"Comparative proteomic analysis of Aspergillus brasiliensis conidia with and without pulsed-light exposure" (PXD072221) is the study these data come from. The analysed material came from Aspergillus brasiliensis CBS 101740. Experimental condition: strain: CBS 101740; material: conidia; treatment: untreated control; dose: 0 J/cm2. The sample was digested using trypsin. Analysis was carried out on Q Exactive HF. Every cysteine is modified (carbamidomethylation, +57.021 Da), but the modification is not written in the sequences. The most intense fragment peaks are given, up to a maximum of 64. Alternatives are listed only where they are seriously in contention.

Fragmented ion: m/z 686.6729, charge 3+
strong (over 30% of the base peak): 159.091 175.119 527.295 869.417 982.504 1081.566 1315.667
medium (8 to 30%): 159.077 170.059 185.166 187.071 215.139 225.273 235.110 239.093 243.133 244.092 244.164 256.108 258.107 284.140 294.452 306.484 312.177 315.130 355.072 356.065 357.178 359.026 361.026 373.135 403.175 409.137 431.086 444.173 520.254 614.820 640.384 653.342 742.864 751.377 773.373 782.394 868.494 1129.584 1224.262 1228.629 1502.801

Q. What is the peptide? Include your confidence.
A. ADQEIWSFVLSENNLHR
Match confidence: very high

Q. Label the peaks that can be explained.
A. y7 869.417; y8 982.504; Imm-W 159.091; y9 1081.566; y11 1315.667; y1 175.119; b4 444.173; int(EI) 243.133; int(EI-CO) 215.139; y5 653.342; b2 187.071; y10 1228.629; y6 782.394; y2 312.177; y12^2 751.377; a2 159.077; b3 315.130; int(QE) 258.107; y10^2 614.820; int(WSFV) 520.254; int(DQ) 244.092; y12-NH3^2 742.864; int(DQE) 373.135

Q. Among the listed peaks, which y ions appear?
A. y1, y2, y5, y6, y7, y8, y9, y10, y11 and y12.

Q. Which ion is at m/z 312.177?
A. The annotation at m/z 312.177 is y2, which stands for the last 2 residues (HR), charge 1+.

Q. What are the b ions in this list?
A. b2, b3 and b4.